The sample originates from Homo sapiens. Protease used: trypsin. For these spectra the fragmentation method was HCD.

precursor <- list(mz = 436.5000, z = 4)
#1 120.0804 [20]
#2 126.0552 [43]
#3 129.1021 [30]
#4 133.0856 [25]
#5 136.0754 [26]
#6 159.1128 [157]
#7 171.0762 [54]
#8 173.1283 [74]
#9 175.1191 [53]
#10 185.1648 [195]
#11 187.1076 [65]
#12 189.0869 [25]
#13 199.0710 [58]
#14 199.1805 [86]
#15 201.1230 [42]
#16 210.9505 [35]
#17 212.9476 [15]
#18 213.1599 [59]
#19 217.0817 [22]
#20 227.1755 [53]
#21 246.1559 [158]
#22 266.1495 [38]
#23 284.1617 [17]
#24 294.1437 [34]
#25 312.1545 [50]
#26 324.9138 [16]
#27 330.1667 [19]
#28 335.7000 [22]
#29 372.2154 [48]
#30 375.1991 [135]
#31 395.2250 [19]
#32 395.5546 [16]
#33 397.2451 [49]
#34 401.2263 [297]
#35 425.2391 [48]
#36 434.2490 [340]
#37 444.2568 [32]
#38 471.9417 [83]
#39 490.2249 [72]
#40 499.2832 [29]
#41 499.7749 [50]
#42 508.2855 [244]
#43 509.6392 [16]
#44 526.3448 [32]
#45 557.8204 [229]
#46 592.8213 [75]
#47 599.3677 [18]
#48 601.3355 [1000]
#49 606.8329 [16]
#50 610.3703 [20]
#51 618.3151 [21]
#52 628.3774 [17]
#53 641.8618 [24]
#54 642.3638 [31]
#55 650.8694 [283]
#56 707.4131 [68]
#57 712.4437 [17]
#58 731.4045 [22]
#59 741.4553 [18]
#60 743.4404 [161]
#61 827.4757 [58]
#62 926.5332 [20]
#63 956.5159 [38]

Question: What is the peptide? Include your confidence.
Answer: {"ESLLVSVQRLKDEAR": "99%"}

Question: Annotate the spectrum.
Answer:
internal-VS-CO: 159.1128
internal-SL-CO: 173.1283
y1: 175.1191
internal-LV-CO: 185.1648
internal-VS: 187.1076
a2: 189.0869
b2-H2O: 199.0710
internal-LL-CO: 199.1805
internal-SL: 201.1230
internal-LV: 213.1599
b2: 217.0817
internal-LL: 227.1755
y2: 246.1559
b3-H2O: 312.1545
b3: 330.1667
y9 3+: 372.2154
y3: 375.1991
y10 3+: 401.2263
b4-H2O: 425.2391
y11 3+: 434.2490
y7 2+: 444.2568
y12 3+: 471.9417
y4: 490.2249
y8-H2O 2+: 499.2832
y8-NH3 2+: 499.7749
y8 2+: 508.2855
y13 3+: 509.6392
internal-QRLK: 526.3448
y9 2+: 557.8204
y10-NH3 2+: 592.8213
y10 2+: 601.3355
y5: 618.3151
y11-H2O 2+: 641.8618
y11-H2O 2+ 13C: 642.3638
y11 2+: 650.8694
y12 2+: 707.4131
y6: 731.4045

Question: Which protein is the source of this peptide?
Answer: Nuclear distribution protein nudE-like 1 (NDEL1, Q9GZM8), residues 161 to 175.